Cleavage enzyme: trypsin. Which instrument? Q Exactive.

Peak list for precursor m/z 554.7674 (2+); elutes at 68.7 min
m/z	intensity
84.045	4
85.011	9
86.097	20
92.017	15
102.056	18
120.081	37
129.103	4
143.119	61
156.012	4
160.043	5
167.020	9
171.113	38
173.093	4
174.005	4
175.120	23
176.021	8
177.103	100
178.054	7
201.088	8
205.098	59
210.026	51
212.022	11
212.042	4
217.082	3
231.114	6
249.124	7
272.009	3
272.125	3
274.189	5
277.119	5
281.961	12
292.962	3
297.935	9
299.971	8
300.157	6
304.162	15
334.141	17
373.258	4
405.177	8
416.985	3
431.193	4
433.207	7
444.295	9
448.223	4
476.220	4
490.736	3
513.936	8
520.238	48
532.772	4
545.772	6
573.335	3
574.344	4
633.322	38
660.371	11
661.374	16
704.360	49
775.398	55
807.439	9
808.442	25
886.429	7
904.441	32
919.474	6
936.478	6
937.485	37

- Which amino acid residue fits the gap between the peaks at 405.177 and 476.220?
  That is a gap of 71.043, so it matches alanine (A) (residue mass 71.037).

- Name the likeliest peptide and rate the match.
  GFEAALSEER (confidence 0.99)

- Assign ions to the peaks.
  m/z 84.045: immonium E-H2O
m/z 86.097: immonium L/I
m/z 102.056: immonium E
m/z 120.081: immonium F
m/z 173.093: internal EA-CO
m/z 175.120: y1
m/z 177.103: a2
m/z 201.088: internal EA
m/z 205.098: b2
m/z 217.082: internal SE
m/z 249.124: internal FE-CO
m/z 272.125: internal EAA
m/z 277.119: internal FE
m/z 304.162: y2
m/z 334.141: b3
m/z 405.177: b4
m/z 433.207: y3
m/z 448.223: a5
m/z 476.220: b5
m/z 520.238: y4
m/z 633.322: y5
m/z 704.360: y6
m/z 775.398: y7
m/z 886.429: y8-H2O
m/z 904.441: y8
Likely also present: AVEFSEAVVR (2+, m/z 553.80): b2 171.113, y2 274.189, b3 300.157, y3 373.258, y4 444.295, y5 573.335, y6 660.371, y7 807.439, y8 936.478